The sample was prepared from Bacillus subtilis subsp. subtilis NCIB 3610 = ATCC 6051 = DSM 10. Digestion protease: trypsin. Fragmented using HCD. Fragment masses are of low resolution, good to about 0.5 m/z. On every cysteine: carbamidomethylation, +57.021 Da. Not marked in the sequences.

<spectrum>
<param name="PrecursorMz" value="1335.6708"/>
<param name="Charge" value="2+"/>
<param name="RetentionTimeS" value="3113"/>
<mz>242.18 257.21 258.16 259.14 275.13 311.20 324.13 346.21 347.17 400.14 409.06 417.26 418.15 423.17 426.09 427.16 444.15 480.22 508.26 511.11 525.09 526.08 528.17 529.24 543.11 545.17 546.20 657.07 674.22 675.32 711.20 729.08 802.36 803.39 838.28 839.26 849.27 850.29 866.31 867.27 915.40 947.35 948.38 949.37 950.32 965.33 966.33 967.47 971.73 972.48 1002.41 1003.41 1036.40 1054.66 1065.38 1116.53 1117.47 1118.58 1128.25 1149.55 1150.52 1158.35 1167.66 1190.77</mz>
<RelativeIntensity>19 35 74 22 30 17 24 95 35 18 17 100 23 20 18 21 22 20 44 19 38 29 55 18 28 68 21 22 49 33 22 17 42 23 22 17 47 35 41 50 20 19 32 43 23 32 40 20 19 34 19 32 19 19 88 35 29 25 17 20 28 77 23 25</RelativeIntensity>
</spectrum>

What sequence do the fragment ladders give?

The precursor has m/z 1335.6708 and charge 2+, which gives a neutral mass of 2669.327 Da.

y series (read from the C-terminus; start 19.018, water plus a proton):
y2 275.13: +256.11 = a mass that would fit K/Q + K/Q
y3 346.21: +71.08 = A
y4 417.26: +71.05 = A
y5 545.17: +127.91 = K/Q
y6 674.22: +129.05 = E
y7 802.36: +128.14 = K/Q
y8 915.40: +113.04 = L/I
y9 1002.41: +87.01 = S
y10 1116.53: +114.12 = N
Step from the last y ion to MH+: 1553.80 = a gap of unknown composition

The b ions, taken from the N-terminus, build up from a proton (1.007):
b2 242.18: +241.17 = possibly K/Q + L/I (order not shown)
b4 444.15: +201.97 = possibly A + M, or D + S, or T + T (order not shown)
b5 543.11: +98.96 = V
b6 729.08: +185.97 = W
b7 866.31: +137.23 = H
b8 965.33: +99.02 = V

b 965.33 plus y 1116.53 differs from the neutral mass plus two protons by 589.48 = a gap of unknown composition

So far the sequence reads <gap 241.17><gap 201.97>VWHV<gap 589.48>NSL(K/Q)E(K/Q)AA<gap 256.11>, with masses in place of the unread parts. Read L as L or I.

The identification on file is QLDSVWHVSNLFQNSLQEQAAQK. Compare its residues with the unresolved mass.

241.17 Da is QL, whose residues add up to 241.143.
201.97 Da is DS, whose residues add up to 202.059.
589.48 Da is SNLFQ, whose residues add up to 589.286.
256.11 Da is QK, whose residues add up to 256.154.
Whole peptide: calculated 2669.320 Da, measured 2669.327.

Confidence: firm, 99%
Labelled peaks:
| m/z | ion |
|---|---|
| 275.13 | y2 |
| 346.21 | y3 |
| 417.26 | y4 |
| 545.17 | y5 |
| 674.22 | y6 |
| 802.36 | y7 |
| 915.40 | y8 |
| 1002.41 | y9 |
| 1116.53 | y10 |
| 971.73 | y17^2+ |
| 242.18 | b2 |
| 444.15 | b4 |
| 543.11 | b5 |
| 729.08 | b6 |
| 866.31 | b7 |
| 965.33 | b8 |
| 257.21 | y2-18 |
| 400.14 | y4-17 |
| 426.09 | b4-18 |
| 427.16 | b4-17 |
| 711.20 | b6-18 |
| 849.27 | b7-17 |
| 947.35 | b8-18 |
| 948.38 | b8-17 |
| 1149.55 | b10-17 |
| 838.28 | a7 |
| 418.15 | y4 13C |
| 546.20 | y5 13C |
| 803.39 | y7 13C |
| 1117.47 | y10 13C |